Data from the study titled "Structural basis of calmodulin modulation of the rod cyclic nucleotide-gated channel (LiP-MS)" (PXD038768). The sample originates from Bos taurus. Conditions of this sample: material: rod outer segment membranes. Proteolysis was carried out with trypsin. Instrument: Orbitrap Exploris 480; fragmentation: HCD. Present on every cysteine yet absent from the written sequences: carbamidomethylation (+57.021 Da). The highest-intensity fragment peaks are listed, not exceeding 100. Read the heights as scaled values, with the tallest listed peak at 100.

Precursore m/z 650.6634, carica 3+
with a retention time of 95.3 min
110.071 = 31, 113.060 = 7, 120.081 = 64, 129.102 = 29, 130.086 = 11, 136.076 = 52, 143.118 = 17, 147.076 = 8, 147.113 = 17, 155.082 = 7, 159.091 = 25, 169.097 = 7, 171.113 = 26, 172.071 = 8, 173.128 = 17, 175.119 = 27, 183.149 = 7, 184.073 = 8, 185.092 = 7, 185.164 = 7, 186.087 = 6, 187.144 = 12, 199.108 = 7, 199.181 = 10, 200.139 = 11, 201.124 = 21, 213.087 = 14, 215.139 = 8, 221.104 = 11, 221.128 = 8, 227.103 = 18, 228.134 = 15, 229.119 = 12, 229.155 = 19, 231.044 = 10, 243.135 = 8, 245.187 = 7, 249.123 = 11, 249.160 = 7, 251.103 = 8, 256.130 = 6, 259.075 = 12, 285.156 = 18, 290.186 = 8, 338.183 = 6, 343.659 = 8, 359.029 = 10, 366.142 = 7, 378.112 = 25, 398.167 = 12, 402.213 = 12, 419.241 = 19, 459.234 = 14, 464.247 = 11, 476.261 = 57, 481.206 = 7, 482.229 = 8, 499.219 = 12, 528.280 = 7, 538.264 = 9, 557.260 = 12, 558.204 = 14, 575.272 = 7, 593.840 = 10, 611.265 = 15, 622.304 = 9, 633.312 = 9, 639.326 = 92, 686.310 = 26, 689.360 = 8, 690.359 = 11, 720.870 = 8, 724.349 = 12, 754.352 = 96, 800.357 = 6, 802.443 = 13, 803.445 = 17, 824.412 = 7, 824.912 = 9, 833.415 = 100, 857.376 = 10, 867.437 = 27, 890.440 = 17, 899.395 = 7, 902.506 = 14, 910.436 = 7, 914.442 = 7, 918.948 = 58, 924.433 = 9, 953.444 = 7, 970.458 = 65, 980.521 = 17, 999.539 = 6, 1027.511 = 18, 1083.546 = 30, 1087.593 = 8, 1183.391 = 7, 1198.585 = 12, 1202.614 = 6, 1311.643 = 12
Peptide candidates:
1. LGNPTRSEDLLDYGPFR - almost certain
Formula: C86H132N24O28 | Monoisotopic mass: 1948.9643 Da | Matched intensity: 54% | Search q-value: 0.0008 | Species: Bos taurus | Precursor neutral mass: 1948.968 Da | Order not shown by the fragments: P4-D9, P15-F16
Labelled peaks:
| m/z | ion |
|---|---|
| 175.119 | y_1 |
| 419.241 | y_3 |
| 476.261 | y_4 |
| 639.326 | y_5 |
| 754.352 | y_6 |
| 867.437 | y_7 |
| 980.521 | y_8 |
| 833.415 | y_14^2 |
| 890.440 | y_15^2 |
| 918.948 | y_16^2 |
| 171.113 | b_2 |
| 285.156 | b_3 |
| 970.458 | b_9 |
| 1083.546 | b_10 |
| 402.213 | y_3-NH3 |
| 459.234 | y_4-NH3 |
| 622.304 | y_5-NH3 |
| 824.412 | y_14-H2O^2 |
| 910.436 | y_16-NH3^2 |
| 143.118 | a_2 |
| 155.082 | internal GP |
| 172.071 | internal GN |
| 199.108 | internal PT |
| 201.124 | internal DL-CO |
| 229.119 | internal DL |
| 686.310 | internal PTRSED |
| 120.081 | immonium F |
| 136.076 | immonium Y |
| 824.912 | y_14-H2O^2 iso1 |